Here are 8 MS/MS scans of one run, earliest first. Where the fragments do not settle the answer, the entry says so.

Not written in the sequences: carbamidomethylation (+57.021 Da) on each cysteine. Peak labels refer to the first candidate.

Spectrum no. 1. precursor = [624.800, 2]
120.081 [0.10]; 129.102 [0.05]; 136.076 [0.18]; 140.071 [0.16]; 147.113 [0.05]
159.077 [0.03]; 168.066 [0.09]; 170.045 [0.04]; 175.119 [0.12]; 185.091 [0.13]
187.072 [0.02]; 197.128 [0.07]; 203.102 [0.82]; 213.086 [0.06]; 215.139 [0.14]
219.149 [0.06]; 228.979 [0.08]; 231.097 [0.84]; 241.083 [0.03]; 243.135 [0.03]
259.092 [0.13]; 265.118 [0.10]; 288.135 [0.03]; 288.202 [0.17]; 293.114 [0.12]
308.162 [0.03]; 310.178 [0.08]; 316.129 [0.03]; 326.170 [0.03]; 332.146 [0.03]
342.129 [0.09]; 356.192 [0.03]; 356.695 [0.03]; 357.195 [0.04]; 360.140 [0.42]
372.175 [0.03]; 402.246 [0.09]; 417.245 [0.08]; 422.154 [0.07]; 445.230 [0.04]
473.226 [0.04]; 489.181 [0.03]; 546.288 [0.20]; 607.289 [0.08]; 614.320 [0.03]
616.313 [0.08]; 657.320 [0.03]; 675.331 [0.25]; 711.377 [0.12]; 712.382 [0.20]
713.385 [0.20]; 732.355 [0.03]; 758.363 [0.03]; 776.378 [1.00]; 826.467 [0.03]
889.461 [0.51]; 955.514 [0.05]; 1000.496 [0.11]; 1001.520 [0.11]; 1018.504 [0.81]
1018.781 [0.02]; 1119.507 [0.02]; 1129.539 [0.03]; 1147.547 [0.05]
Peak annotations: nothing assigned
Best hit: none found

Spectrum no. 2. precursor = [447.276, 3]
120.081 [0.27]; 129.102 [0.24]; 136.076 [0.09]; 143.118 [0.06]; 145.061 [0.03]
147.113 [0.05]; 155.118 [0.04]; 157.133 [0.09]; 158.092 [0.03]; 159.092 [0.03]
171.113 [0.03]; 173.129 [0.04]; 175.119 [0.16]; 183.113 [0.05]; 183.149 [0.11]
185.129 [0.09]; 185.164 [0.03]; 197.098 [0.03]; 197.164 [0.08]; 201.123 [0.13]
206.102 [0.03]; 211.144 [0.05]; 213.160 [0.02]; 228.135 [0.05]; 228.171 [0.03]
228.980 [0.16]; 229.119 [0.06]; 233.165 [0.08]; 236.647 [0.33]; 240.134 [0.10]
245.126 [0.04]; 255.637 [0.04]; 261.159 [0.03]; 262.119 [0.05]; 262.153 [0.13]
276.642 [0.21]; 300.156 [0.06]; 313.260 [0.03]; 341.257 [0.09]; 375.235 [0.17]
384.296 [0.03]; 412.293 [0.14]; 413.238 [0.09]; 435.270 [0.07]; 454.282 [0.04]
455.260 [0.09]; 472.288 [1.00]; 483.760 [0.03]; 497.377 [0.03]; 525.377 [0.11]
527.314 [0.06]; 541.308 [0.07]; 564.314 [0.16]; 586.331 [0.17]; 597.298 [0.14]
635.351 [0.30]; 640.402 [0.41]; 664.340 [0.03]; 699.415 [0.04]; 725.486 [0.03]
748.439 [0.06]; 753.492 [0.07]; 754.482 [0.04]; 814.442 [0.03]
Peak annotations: 175.119 = y1, 262.153 = y2, 375.235 = y3, 472.288 = y4, 236.647 = y4 2+, 586.331 = y5, 699.415 = y6, 814.442 = y7, 228.171 = b2, 341.257 = b3, 412.293 = b4, 525.377 = b5, 640.402 = b6, 753.492 = b7, 158.092 = y1-NH3, 245.126 = y2-NH3, 454.282 = y4-H2O, 455.260 = y4-NH3, 228.135 = y4-NH3 2+, 211.144 = b2-NH3, 313.260 = a3, 384.296 = a4, 157.133 = int IA-CO, 173.129 = int LS-CO, 183.113 = int LS-H2O, 185.129 = int IA, 185.164 = int VI-CO, 201.123 = int LS, 213.160 = int VI, 229.119 = int ID, 300.156 = int AID, 413.238 = int IAID
Best hit: KVIAIDLNPLSR isolated at M+1 (prob. 0.95); alternatively KVIAIDINPLSR isolated at M+1 (prob. 0.05)
Leucine and isoleucine cannot be told apart here.

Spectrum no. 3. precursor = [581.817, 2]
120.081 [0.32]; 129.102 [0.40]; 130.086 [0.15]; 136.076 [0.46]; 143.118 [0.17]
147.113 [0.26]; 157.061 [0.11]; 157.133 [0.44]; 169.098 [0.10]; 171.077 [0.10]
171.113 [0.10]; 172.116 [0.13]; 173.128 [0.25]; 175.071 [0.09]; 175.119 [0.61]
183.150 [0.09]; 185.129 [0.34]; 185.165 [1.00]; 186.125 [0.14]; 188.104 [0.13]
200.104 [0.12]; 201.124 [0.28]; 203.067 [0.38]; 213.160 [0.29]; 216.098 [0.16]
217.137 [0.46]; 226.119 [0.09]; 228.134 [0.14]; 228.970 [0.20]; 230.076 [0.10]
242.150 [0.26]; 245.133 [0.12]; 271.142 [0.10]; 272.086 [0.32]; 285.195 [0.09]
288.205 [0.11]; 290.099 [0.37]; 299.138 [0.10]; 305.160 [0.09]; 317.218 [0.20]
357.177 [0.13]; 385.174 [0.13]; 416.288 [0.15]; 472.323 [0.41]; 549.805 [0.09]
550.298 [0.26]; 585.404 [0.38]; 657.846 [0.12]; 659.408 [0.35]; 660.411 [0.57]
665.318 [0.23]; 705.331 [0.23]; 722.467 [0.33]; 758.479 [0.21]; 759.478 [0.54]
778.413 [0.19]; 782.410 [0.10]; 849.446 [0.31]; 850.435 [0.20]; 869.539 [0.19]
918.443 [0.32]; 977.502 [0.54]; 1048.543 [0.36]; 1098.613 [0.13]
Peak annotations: 175.119 = y1, 550.298 = y4, 665.318 = y5, 778.413 = y6, 849.446 = y7, 977.502 = y9, 1048.543 = y10, 185.129 = b2, 242.150 = b3, 157.133 = a2, 200.104 = int AGA, 271.142 = int AGAA, 120.081 = Imm-F
Best hit: IAGAALDVFER isolated at M+1 (prob. 0.99)

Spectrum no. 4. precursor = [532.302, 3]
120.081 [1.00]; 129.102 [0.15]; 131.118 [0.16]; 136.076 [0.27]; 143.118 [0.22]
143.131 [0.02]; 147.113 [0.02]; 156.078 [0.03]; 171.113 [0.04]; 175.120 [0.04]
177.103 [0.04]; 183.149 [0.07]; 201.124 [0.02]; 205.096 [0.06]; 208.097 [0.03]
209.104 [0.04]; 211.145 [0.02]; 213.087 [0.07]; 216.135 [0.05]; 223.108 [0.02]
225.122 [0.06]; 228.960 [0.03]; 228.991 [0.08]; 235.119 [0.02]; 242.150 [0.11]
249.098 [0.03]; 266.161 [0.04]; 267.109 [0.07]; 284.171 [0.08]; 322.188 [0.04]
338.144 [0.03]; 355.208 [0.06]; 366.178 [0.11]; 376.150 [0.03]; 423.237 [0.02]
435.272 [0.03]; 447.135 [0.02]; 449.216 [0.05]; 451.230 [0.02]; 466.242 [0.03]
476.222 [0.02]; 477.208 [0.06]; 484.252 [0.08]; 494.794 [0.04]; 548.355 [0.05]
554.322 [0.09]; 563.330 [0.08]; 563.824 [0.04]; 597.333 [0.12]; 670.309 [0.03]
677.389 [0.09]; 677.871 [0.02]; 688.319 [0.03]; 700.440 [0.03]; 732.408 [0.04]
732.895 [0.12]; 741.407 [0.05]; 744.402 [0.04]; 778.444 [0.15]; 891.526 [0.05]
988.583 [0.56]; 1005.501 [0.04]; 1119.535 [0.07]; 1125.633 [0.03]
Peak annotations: nothing assigned
Best hit: no confident match

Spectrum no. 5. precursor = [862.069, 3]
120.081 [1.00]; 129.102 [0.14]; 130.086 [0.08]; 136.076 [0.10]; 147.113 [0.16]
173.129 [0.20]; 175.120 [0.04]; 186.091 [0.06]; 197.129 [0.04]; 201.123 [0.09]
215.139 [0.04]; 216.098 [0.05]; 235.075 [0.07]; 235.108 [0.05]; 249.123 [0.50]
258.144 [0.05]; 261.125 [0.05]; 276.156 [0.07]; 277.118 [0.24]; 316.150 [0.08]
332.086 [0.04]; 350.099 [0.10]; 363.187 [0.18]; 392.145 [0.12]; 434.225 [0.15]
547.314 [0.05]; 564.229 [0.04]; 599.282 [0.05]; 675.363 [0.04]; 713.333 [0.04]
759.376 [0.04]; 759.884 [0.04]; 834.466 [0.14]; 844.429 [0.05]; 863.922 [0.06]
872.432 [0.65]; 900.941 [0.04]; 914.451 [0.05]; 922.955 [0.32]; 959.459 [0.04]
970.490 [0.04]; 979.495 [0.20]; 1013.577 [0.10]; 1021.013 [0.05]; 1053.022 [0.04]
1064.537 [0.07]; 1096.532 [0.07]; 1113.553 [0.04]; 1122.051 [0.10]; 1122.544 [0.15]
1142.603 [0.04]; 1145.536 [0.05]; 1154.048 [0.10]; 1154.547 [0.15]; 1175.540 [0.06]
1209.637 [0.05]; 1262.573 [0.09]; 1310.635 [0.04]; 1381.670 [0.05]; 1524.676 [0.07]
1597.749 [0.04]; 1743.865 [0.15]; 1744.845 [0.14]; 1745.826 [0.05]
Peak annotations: 147.113 = y1, 276.156 = y2, 363.187 = y3, 434.225 = y4, 547.314 = y5, 675.363 = y6, 759.376 = y12 2+, 1743.865 = y14, 872.432 = y14 2+, 922.955 = y15 2+, 979.495 = y16 2+, 1053.022 = y17 2+, 1096.532 = y18 2+, 1154.048 = y19 2+, 277.118 = b2, 392.145 = b3, 129.102 = y1-H2O, 130.086 = y1-NH3, 258.144 = y2-H2O, 863.922 = y14-NH3 2+, 914.451 = y15-NH3 2+, 970.490 = y16-H2O 2+, 1021.013 = y17-CH4SO 2+, 1064.537 = y18-CH4SO 2+, 1122.051 = y19-CH4SO 2+, 1145.536 = b19-H2O 2+, 249.123 = a2, 197.129 = int LT-H2O, 215.139 = int LT, 235.075 = int SM(ox), 261.125 = int M(ox)L, 350.099 = int DSM(ox), 120.081 = Imm-F, 759.884 = y12 2+ iso1, 1122.544 = y19-CH4SO 2+ iso1, 1154.547 = y19 2+ iso1
Best hit: FEDSM(ox)LTPEEIERWEQLASEK isolated at M+1 (prob. 0.99)

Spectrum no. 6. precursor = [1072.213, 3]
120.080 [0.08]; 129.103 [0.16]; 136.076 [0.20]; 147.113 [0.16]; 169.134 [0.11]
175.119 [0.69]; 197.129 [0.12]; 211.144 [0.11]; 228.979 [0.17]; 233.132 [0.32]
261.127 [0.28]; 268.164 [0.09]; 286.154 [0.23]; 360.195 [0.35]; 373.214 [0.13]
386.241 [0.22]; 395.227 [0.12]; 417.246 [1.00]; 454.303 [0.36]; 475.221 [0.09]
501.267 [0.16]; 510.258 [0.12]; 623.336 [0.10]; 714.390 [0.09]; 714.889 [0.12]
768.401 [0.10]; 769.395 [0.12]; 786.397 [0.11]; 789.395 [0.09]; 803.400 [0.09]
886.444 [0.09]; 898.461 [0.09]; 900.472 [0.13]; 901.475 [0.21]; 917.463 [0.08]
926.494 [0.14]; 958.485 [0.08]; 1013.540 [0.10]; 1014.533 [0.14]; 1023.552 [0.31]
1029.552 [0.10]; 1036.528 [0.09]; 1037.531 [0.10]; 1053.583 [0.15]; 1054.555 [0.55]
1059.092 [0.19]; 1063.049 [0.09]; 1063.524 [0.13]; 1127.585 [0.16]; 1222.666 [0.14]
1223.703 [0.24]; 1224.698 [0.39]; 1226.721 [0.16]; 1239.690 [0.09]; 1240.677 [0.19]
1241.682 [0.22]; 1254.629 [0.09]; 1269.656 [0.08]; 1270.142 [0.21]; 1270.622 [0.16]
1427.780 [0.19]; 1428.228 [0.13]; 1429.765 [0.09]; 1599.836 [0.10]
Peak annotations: 147.113 = y1, 386.241 = y4, 1269.656 = y24 2+, 261.127 = b2, 360.195 = b3, 475.221 = b4, 129.103 = y1-H2O, 197.129 = b2-CH4SO, 233.132 = a2
Best hit: M(ox)LVDSLGDITITNDGATLLDKMDLQHPAAK isolated at M+2 (prob. 0.50); alternatively M(ox)LVDSLGDITITNDGATLLDKMDLQ(deam)HPAAK isolated at M+1 (prob. 0.05)
A deamidated peptide is hard to tell from a heavier isotope of the unmodified one.

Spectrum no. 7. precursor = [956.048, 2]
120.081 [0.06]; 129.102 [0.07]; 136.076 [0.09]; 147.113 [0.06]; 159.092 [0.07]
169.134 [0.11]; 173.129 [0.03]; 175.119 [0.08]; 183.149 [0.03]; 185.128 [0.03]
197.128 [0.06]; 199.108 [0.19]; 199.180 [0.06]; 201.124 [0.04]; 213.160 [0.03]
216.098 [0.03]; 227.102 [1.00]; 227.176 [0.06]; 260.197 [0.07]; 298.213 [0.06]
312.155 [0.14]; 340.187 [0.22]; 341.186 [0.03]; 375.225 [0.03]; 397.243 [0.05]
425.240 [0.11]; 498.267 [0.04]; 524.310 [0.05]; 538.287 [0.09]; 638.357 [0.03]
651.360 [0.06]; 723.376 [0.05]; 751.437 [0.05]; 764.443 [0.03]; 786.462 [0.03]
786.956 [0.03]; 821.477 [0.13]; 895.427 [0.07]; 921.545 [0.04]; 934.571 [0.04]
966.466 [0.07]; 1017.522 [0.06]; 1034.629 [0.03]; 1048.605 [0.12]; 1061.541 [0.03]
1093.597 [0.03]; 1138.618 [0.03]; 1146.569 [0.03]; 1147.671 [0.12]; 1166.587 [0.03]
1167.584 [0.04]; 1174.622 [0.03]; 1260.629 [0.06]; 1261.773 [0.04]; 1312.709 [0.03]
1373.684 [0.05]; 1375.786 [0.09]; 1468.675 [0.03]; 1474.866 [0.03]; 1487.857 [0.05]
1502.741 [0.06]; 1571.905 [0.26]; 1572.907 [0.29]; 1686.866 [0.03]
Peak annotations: 147.113 = y1, 260.197 = y2, 375.225 = y3, 538.287 = y4, 821.477 = y7, 1048.605 = y9, 1147.671 = y10, 1375.786 = y12, 1571.905 = y14, 786.462 = y14 2+, 227.102 = b2, 340.187 = b3, 129.102 = y1-H2O, 199.108 = a2, 169.134 = int PV-CO, 197.128 = int PV, 199.180 = int LI-CO, 213.160 = int IV, 227.176 = int LI, 312.155 = int PVD, 425.240 = int IPVD, 524.310 = int PVDIV, 136.076 = Imm-Y, 786.956 = y14 2+ iso1, 1572.907 = y14 iso1
Best hit: PEIPVDIVNLGLIYDLK (prob. 0.99)

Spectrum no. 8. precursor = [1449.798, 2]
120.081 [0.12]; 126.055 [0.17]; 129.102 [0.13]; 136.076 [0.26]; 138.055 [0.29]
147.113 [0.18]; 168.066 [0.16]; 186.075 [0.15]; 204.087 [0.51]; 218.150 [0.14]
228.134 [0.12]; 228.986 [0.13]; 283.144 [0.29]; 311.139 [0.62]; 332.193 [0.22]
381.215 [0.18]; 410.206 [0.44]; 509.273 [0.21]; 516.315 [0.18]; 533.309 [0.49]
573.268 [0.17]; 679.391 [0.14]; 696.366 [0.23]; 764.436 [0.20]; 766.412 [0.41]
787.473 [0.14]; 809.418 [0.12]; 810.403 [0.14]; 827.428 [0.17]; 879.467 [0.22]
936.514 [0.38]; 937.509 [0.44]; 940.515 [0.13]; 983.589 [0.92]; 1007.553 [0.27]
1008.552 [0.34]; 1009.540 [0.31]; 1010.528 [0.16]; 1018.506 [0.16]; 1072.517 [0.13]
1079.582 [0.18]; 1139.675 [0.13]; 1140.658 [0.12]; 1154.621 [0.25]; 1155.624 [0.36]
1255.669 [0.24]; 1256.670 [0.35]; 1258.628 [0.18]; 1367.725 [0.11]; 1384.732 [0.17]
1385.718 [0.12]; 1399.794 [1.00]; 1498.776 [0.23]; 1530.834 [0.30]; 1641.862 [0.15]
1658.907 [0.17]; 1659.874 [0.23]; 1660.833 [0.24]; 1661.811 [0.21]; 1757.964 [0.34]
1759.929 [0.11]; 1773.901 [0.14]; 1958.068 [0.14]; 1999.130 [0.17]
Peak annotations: 147.113 = y1, 218.150 = y2, 332.193 = y4, 516.315 = y6, 787.473 = y9, 983.589 = y11, 1139.675 = y13, 1399.794 = y15, 1530.834 = y16, 1658.907 = y17, 1757.964 = y18, 1958.068 = y20, 228.134 = b2, 827.428 = b8, 940.515 = b9, 1498.776 = b14, 129.102 = y1-H2O, 1641.862 = y17-NH3, 809.418 = b8-H2O, 810.403 = b8-NH3, 1009.540 = b10-H2O, 136.076 = Imm-Y
Best hit: NLNGLDSLLSIVQMPYGVPVATVAIGGAK isolated at M+1 (prob. 0.99)

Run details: Protease: trypsin. Instrument: Orbitrap Exploris 480, HCD.